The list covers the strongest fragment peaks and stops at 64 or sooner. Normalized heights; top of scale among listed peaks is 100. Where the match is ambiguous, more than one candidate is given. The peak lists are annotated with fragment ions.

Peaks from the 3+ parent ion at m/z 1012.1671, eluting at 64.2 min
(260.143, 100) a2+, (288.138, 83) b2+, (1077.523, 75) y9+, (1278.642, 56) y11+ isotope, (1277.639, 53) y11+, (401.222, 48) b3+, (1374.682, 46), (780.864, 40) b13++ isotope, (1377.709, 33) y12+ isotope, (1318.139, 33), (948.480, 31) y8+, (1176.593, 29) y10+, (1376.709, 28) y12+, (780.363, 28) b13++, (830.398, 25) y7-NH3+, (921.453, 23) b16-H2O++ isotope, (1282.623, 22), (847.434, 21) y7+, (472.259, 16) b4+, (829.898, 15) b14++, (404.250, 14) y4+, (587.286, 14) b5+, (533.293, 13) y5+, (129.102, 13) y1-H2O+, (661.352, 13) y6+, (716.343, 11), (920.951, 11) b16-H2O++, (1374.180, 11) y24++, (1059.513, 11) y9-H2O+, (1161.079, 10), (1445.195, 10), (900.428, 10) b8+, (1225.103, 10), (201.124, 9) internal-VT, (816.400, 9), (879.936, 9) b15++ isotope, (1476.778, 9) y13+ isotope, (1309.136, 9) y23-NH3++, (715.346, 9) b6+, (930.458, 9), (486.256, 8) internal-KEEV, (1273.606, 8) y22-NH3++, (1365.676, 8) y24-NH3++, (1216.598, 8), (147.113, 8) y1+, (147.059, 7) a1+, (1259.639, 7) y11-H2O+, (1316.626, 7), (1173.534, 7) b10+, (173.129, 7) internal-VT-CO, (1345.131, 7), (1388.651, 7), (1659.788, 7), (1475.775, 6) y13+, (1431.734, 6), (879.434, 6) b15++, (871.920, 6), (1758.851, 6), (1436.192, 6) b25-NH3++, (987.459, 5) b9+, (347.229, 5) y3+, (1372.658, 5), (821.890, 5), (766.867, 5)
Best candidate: [Carbamyl]-MLLADQGQSWKEEVVTVETWQEGSLK
ID confidence: 99%
Mods: carbamylation on the N-terminus
Chemical formula: C133H208N34O45S
Monoisotopic mass: 3033.4754 Da
Bonds covered: 20 of 25
Source protein: Glutathione S-transferase P (GSTP1, P09211)
Residues: 20-45
Taxon: Homo sapiens

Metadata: Biological source: Homo sapiens. The digest was prepared with trypsin. Fragmentation | HCD.